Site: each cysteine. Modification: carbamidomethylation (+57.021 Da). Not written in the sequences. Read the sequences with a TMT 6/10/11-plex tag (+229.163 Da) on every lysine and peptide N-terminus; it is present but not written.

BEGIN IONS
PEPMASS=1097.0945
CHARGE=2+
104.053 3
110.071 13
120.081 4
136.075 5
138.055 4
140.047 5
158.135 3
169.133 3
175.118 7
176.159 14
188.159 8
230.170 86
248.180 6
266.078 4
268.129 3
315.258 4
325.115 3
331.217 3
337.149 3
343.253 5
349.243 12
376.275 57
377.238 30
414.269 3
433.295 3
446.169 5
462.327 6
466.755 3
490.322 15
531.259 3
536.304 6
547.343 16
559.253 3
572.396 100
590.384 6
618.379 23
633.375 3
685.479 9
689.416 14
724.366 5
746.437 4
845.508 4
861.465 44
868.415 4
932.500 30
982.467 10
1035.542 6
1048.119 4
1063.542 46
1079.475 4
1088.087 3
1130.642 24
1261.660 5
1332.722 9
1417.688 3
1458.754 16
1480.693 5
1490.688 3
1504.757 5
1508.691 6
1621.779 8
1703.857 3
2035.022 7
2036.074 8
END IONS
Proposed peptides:
* FLGAAGN[+0.9840]AMPTSCIPVK (near certain, 99%)
Modifications: deamidation on N7 | Molecular formula: C92[13C]8H163N21[15N]2O27S2 | Theoretical neutral mass: 2192.1739 Da | Error: +0.2 ppm | Intensity explained: 76% | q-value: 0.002 | Species: Nematostella vectensis | Observed mass: 2192.174 Da | Residues the ladder does not order: P10-S12, P15-V16
Peak labels: y(3) 572.396 | cleaved tag 230.170 | y(1) 376.275 | b(9) 1063.542 | b(7) 861.465 | b(1) 377.238 | b(8) 932.500 | y(8) 1130.642 | b(4) 618.379 | b(3) 547.343 | b(2) 490.322 | b(5) 689.416 | a(1) 349.243 | y(4) 685.479 | y(10) 1332.722 | b(14) 1621.779 | a(9) 1035.542 | b(13) 1508.691 | a(4) 590.384 | a(2) 462.327 | internal-PTSC 446.169 | y(12) 1504.757 | imm. F 120.081 | b(6) 746.437 | y(5) 845.508 | b(13)-H2O 1490.688 | internal-PTSCI 559.253 | precursor-H2O++ 1088.087 | imm. M 104.053 | y(15) 1703.857

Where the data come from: The specimen is from Nematostella vectensis. Conditions of this sample: material: decellularized mesoglea (extracellular matrix). Protease for the digest: trypsin. Mass spectrometer used: Q Exactive.